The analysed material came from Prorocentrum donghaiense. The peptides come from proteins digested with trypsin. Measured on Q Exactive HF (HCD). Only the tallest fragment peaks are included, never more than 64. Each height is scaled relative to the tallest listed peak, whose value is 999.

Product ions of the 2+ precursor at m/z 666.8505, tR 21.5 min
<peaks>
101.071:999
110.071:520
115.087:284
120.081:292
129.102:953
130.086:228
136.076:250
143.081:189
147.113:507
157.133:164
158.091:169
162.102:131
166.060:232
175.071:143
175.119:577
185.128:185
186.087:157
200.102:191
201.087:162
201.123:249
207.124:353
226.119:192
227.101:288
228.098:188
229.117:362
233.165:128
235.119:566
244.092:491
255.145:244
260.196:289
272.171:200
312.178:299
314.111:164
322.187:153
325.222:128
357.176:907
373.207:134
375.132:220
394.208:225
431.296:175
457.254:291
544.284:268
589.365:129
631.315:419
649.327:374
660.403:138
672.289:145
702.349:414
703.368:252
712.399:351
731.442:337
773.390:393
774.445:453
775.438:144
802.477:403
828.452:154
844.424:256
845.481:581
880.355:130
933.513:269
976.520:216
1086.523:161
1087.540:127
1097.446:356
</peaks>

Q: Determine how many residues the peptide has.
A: Peptide length = 12 residues.

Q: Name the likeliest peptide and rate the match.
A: IDQMAANSAK(+43.01)LK, very likely

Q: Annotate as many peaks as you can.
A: y1 147.113 | y2 260.196 | y3 431.296 | y5 589.365 | y7 774.445 | y8 845.481 | y9 976.520 | b2 229.117 | b3 357.176 | y1-H2O 129.102 | y1-NH3 130.086 | y8-NH3 828.452 | y10-NH3++ 544.284 | a2 201.123 | internal DQM 375.132 | immonium Q 101.071

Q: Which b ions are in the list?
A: b2 and b3.

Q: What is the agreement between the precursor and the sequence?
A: By calculation the m/z is 666.8506, which means an error of -0.2 ppm.

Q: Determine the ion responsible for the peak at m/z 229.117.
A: The ion at m/z 229.117 is b2, corresponding to the first 2 residues (ID), charge 1+.

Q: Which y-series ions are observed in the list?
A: y1, y2, y3, y5, y7, y8 and y9.